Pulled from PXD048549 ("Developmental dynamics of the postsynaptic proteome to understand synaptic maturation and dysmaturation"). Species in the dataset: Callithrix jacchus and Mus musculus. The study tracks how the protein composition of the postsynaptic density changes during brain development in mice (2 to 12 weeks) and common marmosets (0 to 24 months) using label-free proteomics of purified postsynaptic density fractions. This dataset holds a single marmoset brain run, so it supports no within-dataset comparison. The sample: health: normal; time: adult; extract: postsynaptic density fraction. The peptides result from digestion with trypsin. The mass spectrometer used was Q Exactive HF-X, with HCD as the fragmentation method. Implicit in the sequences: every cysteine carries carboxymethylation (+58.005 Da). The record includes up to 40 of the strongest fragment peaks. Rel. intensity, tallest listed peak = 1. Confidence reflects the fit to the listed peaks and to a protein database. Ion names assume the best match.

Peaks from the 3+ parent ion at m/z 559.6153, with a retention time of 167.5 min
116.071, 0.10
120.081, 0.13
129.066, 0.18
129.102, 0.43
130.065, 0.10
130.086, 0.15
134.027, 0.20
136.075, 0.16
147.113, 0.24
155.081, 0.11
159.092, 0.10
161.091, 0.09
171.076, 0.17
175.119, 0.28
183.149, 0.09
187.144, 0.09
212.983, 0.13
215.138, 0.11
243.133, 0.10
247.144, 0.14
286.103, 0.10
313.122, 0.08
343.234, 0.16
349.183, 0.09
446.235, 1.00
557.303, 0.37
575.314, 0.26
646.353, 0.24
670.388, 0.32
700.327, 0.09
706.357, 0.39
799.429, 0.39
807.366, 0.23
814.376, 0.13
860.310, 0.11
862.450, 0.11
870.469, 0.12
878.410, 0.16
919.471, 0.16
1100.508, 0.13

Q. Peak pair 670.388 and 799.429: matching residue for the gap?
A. The spacing of 129.041 matches glutamate (E), whose residue mass is 129.043.

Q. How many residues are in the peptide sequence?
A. 15 residues in total.

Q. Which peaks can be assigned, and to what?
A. 175.119 = y1; 349.183 = y3; 446.235 = y4; 646.353 = y6; 807.366 = y7; 878.410 = y8; 557.303 = b5; 670.388 = b6; 799.429 = b7; 870.469 = b8; 120.081 = b2-NH3^2+; 1100.508 = b10-H2O; 215.138 = LE-CO internal; 243.133 = LE internal

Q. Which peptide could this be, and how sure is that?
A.
* RVETALEACSLPSSR 99%
Likely co-fragmented peptide: GAAGGVMGELTR/2 at m/z 559.78, with 129.066 = b2; 575.314 = y5; 706.357 = y6; 862.450 = y8; 919.471 = y9